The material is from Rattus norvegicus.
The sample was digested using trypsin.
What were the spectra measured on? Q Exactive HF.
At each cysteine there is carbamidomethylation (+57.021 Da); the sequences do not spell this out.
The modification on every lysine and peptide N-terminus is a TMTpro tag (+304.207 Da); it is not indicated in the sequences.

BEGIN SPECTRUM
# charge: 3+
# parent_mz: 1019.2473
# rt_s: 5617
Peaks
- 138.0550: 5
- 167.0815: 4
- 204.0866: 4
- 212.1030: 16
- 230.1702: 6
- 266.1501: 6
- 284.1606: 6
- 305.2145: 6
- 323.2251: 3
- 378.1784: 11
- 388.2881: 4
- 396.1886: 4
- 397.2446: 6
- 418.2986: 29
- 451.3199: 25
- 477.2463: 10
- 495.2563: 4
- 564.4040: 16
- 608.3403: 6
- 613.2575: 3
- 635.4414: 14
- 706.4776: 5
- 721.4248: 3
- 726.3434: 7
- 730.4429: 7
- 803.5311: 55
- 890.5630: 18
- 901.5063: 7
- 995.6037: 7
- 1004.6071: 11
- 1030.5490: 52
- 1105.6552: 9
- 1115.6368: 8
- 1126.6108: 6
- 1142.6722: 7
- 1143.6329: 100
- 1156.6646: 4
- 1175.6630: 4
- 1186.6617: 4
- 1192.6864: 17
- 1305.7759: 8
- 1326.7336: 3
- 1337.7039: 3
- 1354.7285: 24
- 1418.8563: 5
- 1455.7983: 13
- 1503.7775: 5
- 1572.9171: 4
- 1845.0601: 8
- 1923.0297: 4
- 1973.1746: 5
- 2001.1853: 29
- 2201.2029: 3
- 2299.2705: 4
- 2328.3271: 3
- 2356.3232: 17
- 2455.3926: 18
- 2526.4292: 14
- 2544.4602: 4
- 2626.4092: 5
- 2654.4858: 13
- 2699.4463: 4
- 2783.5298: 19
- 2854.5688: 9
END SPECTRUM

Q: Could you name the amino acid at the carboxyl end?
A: Lysine, K.

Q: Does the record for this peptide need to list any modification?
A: No reportable modification.

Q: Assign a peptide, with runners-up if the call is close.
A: LPSQGNELPNPSVILSTNSPAALK
Estimated confidence: high, 99%

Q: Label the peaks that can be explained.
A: {"451.3199": "y1", "564.4040": "y2", "635.4414": "y3", "706.4776": "y4", "803.5311": "y5", "890.5630": "y6", "1004.6071": "y7", "1105.6552": "y8", "1192.6864": "y9", "1305.7759": "y10", "1418.8563": "y11", "418.2986": "b1", "730.4429": "b4", "901.5063": "b6", "1030.5490": "b7", "1143.6329": "b8", "1354.7285": "b10", "1175.6630": "y9-NH3", "1126.6108": "b8-NH3", "1337.7039": "b10-NH3", "1115.6368": "a8", "1326.7336": "a10", "212.1030": "int. PN", "266.1501": "int. PSV-H2O", "284.1606": "int. PSV", "396.1886": "int. PNPS", "397.2446": "int. PSVI", "495.2563": "int. PNPSV", "608.3403": "int. PNPSVI", "613.2575": "int. PSQGNE", "305.2145": "intact tag"}

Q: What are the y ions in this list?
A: y1, y2, y3, y4, y5, y6, y7, y8, y9, y10 and y11.

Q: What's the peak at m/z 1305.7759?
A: m/z 1305.7759 is labelled y10, which refers to the last 10 residues (LSTNSPAALK), charge 1+.

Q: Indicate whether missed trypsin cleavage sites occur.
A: Missed sites: 0.